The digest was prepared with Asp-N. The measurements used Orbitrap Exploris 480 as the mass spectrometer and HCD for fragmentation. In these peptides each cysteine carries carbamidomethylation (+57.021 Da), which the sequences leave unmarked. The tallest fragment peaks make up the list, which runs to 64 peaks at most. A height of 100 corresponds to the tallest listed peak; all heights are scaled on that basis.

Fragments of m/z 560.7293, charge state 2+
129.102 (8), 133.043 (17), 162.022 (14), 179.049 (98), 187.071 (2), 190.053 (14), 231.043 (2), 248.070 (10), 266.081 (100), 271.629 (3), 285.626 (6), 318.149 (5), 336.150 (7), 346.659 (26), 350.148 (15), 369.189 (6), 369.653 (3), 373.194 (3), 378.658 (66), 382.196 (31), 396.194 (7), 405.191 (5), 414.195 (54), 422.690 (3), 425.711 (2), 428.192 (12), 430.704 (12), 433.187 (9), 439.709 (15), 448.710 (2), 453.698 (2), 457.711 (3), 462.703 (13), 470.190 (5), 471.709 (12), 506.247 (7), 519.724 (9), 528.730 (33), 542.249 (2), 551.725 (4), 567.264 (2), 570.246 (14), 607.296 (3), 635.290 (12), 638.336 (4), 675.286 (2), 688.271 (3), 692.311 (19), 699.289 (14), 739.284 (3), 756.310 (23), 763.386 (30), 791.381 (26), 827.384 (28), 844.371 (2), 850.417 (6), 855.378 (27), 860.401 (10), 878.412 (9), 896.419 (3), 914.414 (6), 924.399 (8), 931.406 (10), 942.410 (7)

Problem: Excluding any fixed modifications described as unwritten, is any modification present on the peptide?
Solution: Yes, as follows: acetylation on the N-terminus and oxidation on M1.

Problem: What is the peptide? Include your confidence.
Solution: (+42.01)-M(+15.99)SRHEGVSC
Assignment confidence: firm
Not ruled out: none found

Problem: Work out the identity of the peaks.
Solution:
Imm-C(cam) 133.043
y1 179.049
EG internal 187.071
b1 190.053
y2-H2O 248.070
y2 266.081
b4++ 285.626
b5++ 350.148
b3-CH4SO 369.189
b6-H2O++ 369.653
b6++ 378.658
a3 405.191
y7++ 422.690
b7++ 428.192
b3 433.187
b8-H2O++ 462.703
b8++ 471.709
b4-CH4SO 506.247
prec-CH4SO++ 528.730
a4 542.249
prec-H2O++ 551.725
b4 570.246
b5-CH4SO 635.290
y6 688.271
b6-CH4SO 692.311
b5 699.289
b6-NH3 739.284
b6 756.310
b7-CH4SO 791.381
a7 827.384
y7 844.371
b7 855.378
b8-CH4SO 878.412
a8 914.414
b8-H2O 924.399
y8 931.406
b8 942.410

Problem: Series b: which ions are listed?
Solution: b1, b3, b4, b5, b6, b7 and b8.

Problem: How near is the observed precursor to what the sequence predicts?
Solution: We calculate m/z 560.7291, so the error is +0.3 ppm.

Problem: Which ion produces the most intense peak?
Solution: Identity of m/z 266.081: y2 - the last 2 residues (SC), charge 1+.